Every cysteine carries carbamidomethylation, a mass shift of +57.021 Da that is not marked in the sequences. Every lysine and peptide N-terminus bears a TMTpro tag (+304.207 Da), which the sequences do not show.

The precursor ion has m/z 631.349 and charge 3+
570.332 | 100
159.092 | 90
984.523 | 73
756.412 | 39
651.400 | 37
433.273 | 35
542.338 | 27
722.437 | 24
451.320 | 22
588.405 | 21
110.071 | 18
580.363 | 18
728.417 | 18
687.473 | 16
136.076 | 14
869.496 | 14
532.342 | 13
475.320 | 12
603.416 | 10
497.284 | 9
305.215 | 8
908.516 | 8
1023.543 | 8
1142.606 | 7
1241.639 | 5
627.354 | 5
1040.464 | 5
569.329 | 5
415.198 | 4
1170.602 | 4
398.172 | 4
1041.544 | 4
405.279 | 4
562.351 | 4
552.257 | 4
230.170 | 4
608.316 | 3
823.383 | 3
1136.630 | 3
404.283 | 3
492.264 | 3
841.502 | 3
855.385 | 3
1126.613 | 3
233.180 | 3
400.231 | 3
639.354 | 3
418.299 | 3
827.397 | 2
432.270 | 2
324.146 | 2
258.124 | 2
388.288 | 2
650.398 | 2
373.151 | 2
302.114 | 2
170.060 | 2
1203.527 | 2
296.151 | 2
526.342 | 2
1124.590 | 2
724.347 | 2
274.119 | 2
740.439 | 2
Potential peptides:
#1 QHWLDWAAEK | 99%
Elemental formula: C76[13C]14H132N18[15N]4O22; Monoisotopic mass: 1891.0238 Da; Explained intensity: 77%; Bond coverage: 9 of 9; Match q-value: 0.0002; Protein match: Solute carrier family 15 member 2 (Slc15a2, Q63424); Location: 278-287; Organism: Rattus norvegicus; Residues whose order the peaks leave open: none
Fragment matches: 110.071 imm H; 159.092 imm W; 258.124 int WA; 274.119 int DW-CO; 296.151 int HW-CO; 302.114 int DW; 305.215 tag ion; 324.146 int HW; 373.151 int DWA; 405.279 a1; 415.198 int WLD; 433.273 b1; 451.320 y1; 542.338 a2; 552.257 int HWLD; 562.351 y2-H2O; 570.332 b2; 580.363 y2; 651.400 y3; 722.437 y4; 728.417 a3; 756.412 b3; 841.502 a4; 869.496 b4; 908.516 y5; 984.523 b5; 1023.543 y6; 1136.630 y7; 1142.606 a6; 1170.602 b6; 1241.639 b7

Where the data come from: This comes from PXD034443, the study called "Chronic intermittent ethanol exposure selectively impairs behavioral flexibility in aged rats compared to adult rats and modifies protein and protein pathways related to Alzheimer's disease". The sample was obtained from Rattus norvegicus. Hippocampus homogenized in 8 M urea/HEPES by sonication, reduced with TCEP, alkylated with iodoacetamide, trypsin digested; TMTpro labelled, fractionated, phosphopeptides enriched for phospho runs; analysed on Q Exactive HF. Experimental condition: material: hippocampus; time: aged (70 weeks old at start); tmt mix: ethanol gavage and water gavage rats; fraction: 9. The digesting enzyme was trypsin. Spectrometer: Q Exactive HF.